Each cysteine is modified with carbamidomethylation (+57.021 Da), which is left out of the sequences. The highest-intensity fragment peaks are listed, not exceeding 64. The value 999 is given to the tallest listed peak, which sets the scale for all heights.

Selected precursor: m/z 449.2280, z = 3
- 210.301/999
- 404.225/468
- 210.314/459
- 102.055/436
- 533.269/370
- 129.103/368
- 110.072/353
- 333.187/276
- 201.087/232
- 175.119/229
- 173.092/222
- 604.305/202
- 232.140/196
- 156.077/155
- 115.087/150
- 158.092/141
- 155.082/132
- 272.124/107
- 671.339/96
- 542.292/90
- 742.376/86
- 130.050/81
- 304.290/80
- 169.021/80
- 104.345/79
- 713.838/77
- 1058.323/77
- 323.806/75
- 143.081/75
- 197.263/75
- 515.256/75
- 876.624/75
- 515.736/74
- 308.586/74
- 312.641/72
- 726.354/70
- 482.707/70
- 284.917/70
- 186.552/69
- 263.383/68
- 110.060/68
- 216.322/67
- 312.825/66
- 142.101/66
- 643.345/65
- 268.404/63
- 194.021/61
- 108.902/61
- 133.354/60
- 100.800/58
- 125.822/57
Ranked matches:
#1 AKAAEAEAAEATGR (98%)
Mods: none | Precursor error: -0.9 ppm | Intensity explained: 36% | Bond coverage: 8 of 13 | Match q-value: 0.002 | Neutral mass: 1344.662 Da | Residues the ladder does not order: A1-A6
Marked peaks:
| m/z | ion |
|---|---|
| 102.055 | E immonium |
| 158.092 | y1-NH3 |
| 175.119 | y1 |
| 232.140 | y2 |
| 272.124 | AAE internal |
| 333.187 | y3 |
| 404.225 | y4 |
| 515.256 | y5-H2O |
| 533.269 | y5 |
| 542.292 | b6 |
| 604.305 | y6 |
| 643.345 | a7 |
| 671.339 | b7 |
| 742.376 | b8 |

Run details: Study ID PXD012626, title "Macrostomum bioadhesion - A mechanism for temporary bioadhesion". The sample was obtained from Macrostomum lignano. Sample conditions: strain: DV1. The digesting enzyme was trypsin. Fragment spectra were generated by HCD and measured on Q Exactive.